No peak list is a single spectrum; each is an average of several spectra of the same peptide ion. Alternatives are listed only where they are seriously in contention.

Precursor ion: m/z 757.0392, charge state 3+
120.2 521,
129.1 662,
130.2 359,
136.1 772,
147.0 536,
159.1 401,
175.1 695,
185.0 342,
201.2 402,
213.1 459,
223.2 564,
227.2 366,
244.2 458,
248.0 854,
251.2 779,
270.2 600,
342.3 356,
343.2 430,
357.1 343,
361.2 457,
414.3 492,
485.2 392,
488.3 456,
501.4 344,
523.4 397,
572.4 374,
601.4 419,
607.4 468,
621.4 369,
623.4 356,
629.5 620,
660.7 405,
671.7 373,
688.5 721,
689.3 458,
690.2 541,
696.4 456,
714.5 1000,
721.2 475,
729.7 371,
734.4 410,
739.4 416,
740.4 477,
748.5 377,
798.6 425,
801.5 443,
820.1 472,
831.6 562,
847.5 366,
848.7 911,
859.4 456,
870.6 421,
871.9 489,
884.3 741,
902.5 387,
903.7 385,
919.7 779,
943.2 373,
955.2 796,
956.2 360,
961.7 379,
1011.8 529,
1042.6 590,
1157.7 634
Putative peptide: SC[Carbamidomethyl]LAAAGGFNYDTALQGATRPK - confident
Theoretical neutral mass: 2268.0957 Da
Backbone bonds with an ion: 16 of 21
Order not fixed by the main ion series: S1-C2, F9-N10, T13-A14, L15-Q16, T19-R20
Explained peaks:
* 848.7 = y16 2+
* 248.0 = b2
* 955.2 = y19 2+
* 919.7 = y18 2+
* 136.1 = immonium Y
* 884.3 = y17 2+
* 688.5 = b8
* 129.1 = y1-H2O
* 1157.7 = y11
* 629.5 = y6
* 1042.6 = y10
* 147.0 = y1
* 1011.8 = y20 2+
* 120.2 = immonium F
* 820.1 = y15 2+
* 244.2 = y2
* 361.2 = b3
* 870.6 = y8
* 660.7 = y12 2+
* 572.4 = y5
* 501.4 = y4

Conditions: Biological source: Zea mays. Precursor fragmentation: HCD. Low-resolution MS/MS; allow 0.5 m/z on fragment masses.